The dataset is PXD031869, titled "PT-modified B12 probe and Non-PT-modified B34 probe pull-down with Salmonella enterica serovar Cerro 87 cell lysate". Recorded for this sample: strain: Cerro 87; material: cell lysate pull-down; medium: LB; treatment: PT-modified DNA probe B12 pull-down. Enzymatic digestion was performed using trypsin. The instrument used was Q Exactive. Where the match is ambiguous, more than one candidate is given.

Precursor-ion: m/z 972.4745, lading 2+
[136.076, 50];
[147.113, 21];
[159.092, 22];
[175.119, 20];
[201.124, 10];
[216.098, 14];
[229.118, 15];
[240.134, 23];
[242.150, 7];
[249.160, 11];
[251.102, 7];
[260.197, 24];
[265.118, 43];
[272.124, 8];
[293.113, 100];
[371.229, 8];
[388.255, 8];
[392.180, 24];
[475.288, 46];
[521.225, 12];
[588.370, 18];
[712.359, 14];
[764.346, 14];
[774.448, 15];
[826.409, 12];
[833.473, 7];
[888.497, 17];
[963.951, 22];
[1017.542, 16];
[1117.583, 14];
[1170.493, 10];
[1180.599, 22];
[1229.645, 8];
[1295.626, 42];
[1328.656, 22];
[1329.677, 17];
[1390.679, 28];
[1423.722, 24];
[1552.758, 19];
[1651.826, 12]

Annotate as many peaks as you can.
147.113 y1; 260.197 y2; 388.255 y3; 475.288 y4; 588.370 y5; 774.448 y6; 888.497 y7; 1017.542 y8; 1180.599 y9; 1295.626 y10; 1423.722 y11; 712.359 y11^2; 1552.758 y12; 1651.826 y13; 293.113 b2; 392.180 b3; 521.225 b4; 764.346 b6; 1170.493 b9; 371.229 y3-NH3; 265.118 a2; 963.951 precursor-NH3^2; 201.124 int(LS); 216.098 int(SQ); 229.118 int(EV); 242.150 int(QL); 136.076 immonium Y; 159.092 immonium W

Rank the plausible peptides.
YEVEKDYENWLSQLK, confident, 99%

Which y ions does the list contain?
y1, y2, y3, y4, y5, y6, y7, y8, y9, y10, y11, y12 and y13.

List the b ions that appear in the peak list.
b2, b3, b4, b6 and b9.